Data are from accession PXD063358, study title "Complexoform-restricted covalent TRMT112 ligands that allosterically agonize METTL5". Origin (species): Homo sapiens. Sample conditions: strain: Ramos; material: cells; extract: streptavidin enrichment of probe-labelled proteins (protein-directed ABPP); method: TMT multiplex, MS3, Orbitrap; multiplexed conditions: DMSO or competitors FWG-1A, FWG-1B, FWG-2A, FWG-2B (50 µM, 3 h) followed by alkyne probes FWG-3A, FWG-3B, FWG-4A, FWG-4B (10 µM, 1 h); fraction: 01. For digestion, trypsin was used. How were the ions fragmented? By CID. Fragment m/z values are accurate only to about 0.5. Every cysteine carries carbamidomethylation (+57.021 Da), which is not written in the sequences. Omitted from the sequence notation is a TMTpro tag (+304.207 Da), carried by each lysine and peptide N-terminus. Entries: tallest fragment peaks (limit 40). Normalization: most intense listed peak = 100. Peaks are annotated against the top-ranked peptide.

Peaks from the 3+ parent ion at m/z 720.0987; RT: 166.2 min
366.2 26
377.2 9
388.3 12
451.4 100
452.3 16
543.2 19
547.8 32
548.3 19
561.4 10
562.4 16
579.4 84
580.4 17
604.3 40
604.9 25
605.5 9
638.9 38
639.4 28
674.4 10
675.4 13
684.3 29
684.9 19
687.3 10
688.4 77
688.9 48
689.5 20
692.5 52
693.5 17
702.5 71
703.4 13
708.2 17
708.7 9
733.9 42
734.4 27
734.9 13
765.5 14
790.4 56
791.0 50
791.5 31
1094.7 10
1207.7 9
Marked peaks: {"y1": 451.4, "y1+i": 452.3, "b7^2": 547.8, "y2-H2O": 561.4, "y2-NH3": 562.4, "y2": 579.4, "y2+i": 580.4, "b8^2": 604.3, "y3-H2O": 674.4, "y3-NH3 or b9-H2O^2": 675.4, "b9^2": 684.3, "y3": 692.5, "y3+i": 693.5, "b10^2": 733.9, "b4": 765.5, "b11^2": 790.4, "b7": 1094.7, "b8": 1207.7}
Top candidate: LSFISLELCVLQK
Probability: 99%
Not ruled out: n/a
Calculated mass: 2157.2728 Da
Matched intensity: 49%
Protein match: Leucine-rich repeat-containing protein 40 (LRRC40, Q9H9A6)
Protein positions: 461-473
Measured neutral mass: 2157.274 Da
Stretches of unproven order: L1-I4, S5-E7